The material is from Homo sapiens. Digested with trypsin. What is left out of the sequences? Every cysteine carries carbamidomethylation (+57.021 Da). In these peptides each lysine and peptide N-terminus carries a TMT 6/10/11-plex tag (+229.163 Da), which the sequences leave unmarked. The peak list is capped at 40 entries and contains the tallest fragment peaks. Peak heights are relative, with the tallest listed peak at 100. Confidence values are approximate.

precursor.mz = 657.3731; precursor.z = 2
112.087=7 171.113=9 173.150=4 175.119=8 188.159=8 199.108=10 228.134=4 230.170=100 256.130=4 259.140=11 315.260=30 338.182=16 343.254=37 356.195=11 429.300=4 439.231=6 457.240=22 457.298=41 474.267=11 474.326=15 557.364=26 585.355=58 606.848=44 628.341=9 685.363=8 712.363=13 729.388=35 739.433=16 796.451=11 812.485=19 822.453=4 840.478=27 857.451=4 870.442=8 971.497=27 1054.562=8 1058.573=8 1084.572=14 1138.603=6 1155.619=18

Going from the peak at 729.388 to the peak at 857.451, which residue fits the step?
For a gap of 128.063, the match is glutamine (Q), with residue mass 128.059.

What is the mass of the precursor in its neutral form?
Take the m/z, subtract 1.00728, multiply what remains by 2, and you get 1312.732 Da.

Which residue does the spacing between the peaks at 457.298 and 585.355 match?
With a residue mass of 128.059, glutamine (Q) matches the gap of 128.057.

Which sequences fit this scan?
{"LNQPGTPTRT": 0.99}

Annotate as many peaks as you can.
112.087 immonium R-NH3, 171.113 TP-CO internal, 199.108 TP internal, 230.170 intact tag, 256.130 PGT internal, 259.140 y2-NH3+, 315.260 a1+, 343.254 b1+, 356.195 y7-H2O++, 429.300 a2+, 457.240 y4-NH3+, 457.298 b2+, 474.267 y4+, 557.364 a3+, 585.355 b3+, 712.363 y7-NH3+, 729.388 y7+, 739.433 b5+, 812.485 a6+, 840.478 b6+, 857.451 y8+, 971.497 y9+

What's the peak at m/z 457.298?
That's b2+ at m/z 457.298, in other words the first 2 residues (LN), charge 1+.

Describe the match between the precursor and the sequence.
Against the calculated m/z of 657.3724, the error is +1.1 ppm.

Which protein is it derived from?
Dual specificity mitogen-activated protein kinase kinase 2 (MAP2K2, P36507), residues 389 to 398.